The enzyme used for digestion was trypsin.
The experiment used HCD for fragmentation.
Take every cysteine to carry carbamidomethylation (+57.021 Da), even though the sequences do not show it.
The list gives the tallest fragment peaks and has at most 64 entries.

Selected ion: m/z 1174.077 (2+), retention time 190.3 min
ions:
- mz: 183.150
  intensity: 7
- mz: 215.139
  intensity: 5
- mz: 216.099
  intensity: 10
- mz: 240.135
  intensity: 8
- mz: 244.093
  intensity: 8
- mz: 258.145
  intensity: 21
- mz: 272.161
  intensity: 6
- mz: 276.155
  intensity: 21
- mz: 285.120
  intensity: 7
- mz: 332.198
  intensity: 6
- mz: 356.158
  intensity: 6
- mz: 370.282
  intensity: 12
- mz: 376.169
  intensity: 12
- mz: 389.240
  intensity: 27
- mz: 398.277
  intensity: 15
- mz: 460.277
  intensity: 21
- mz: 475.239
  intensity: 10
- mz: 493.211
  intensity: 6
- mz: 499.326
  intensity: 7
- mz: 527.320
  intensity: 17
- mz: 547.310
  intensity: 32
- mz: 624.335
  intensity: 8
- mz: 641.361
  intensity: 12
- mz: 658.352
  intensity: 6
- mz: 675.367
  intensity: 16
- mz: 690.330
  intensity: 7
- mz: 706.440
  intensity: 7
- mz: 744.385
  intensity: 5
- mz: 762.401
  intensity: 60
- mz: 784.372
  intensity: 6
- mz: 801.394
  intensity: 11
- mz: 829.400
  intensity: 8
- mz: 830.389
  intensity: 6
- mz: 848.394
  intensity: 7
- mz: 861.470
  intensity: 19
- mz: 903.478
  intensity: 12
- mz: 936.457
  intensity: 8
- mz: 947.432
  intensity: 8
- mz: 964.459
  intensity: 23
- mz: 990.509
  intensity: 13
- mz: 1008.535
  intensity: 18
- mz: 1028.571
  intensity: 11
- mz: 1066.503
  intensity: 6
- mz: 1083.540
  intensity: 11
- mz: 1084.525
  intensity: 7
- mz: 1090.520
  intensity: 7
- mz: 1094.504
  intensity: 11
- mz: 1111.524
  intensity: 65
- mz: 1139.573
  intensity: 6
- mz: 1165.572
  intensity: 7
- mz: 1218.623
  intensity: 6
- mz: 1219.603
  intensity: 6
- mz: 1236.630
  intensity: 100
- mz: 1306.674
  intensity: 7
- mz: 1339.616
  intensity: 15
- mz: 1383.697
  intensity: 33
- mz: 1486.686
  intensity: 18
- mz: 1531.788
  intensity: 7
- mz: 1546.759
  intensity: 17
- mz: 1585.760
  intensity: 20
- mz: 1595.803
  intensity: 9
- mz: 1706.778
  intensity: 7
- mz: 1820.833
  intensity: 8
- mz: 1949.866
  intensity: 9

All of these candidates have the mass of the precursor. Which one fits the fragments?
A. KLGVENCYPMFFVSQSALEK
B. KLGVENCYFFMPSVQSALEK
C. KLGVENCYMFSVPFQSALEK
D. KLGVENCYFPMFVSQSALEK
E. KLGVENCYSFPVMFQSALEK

Select D (KLGVENCYFPMFVSQSALEK). Series b and y, matched ions: 21 for A, 19 for B, 15 for C, 24 for D and 15 for E.

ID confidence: 0.99
Labelled peaks: y2 276.155, y3 389.240, y4 460.277, y5 547.310, y6 675.367, y7 762.401, y8 861.470, y9 1008.535, y10 1139.573, y11 1236.630, y12 1383.697, y13 1546.759, y14 1706.778, y15 1820.833, y16 1949.866, b4 398.277, b5 527.320, b6 641.361, b7 801.394, b8 964.459, b9 1111.524, b11 1339.616, b12 1486.686, b13 1585.760, y2-H2O 258.145, y7-H2O 744.385, y11-H2O 1218.623, y11-NH3 1219.603, b6-NH3 624.335, b7-NH3 784.372, b8-NH3 947.432, b9-NH3 1094.504, a4 370.282, a5 499.326, a8 936.457, p-NH3++ 1165.572, internal-SQ 216.099, internal-EN 244.093, internal-SAL 272.161, internal-FPM 376.169, internal-PMFV 475.239, internal-PMFVSQ 690.330